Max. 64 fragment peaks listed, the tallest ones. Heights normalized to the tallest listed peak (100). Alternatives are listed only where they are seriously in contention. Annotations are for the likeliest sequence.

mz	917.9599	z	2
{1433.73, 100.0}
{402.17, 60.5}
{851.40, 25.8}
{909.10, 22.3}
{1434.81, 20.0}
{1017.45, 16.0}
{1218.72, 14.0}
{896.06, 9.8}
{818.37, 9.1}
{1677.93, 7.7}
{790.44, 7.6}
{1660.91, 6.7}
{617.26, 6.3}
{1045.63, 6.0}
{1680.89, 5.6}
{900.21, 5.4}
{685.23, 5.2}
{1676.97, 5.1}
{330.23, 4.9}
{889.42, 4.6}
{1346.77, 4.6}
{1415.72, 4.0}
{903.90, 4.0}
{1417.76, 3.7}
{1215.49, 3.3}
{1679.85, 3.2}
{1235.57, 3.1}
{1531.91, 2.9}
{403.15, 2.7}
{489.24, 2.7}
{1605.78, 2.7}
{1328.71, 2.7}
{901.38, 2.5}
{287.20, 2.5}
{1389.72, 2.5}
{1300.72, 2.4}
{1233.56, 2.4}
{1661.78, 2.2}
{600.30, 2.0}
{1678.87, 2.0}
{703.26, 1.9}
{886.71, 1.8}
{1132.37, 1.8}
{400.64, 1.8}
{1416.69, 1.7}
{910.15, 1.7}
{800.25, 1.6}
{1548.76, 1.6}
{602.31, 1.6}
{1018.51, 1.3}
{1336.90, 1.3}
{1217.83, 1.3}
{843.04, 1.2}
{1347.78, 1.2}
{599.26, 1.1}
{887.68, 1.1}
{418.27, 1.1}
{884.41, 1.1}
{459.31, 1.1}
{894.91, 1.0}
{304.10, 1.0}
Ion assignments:
- y12, 1433.73
- b2, 402.17
- prec-H2O++, 909.10
- y12 isotope, 1434.81
- y9, 1017.45
- y10-NH3, 1218.72
- b5, 818.37
- b13, 1660.91
- b7, 1045.63
- a6, 889.42
- b10, 1346.77
- y12-H2O, 1415.72
- b11, 1417.76
- b9-H2O, 1215.49
- y10, 1235.57
- b12, 1531.91
- b2 isotope, 403.15
- y4, 489.24
- b10-H2O, 1328.71
- a11, 1389.72
- b9, 1233.56
- b13 isotope, 1661.78
- b4, 600.30
- y5, 602.31
- y9 isotope, 1018.51
- b10 isotope, 1347.78
- y3, 418.27
Ranking: {"(tmt)-GDPTW(diox)VQSTIANER": 0.90}
PTMs: a TMT 6/10/11-plex tag on the N-terminus and dioxidation on W5 | Explained intensity: 71% | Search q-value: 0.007 | Protein's organism: Mus musculus

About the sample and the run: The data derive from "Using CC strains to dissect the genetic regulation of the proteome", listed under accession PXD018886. The analysed material came from Mus musculus. Liver proteomes from male and female mice of 58 Collaborative Cross inbred strains were profiled to study genetic and sex regulation of protein abundance and map protein QTLs. Samples were multiplexed in twelve TMT11plex sets with a pooled reference channel, each fractionated before LC-MS/MS. Sample details: material: liver; strain: Collaborative Cross inbred strains (mixed); mixed: 10 Collaborative Cross mice of both sexes plus pooled reference channel. Peptides were produced with trypsin as the protease. Data were collected with CID fragmentation on Orbitrap Fusion Lumos. Fragment m/z values are accurate only to about 0.5.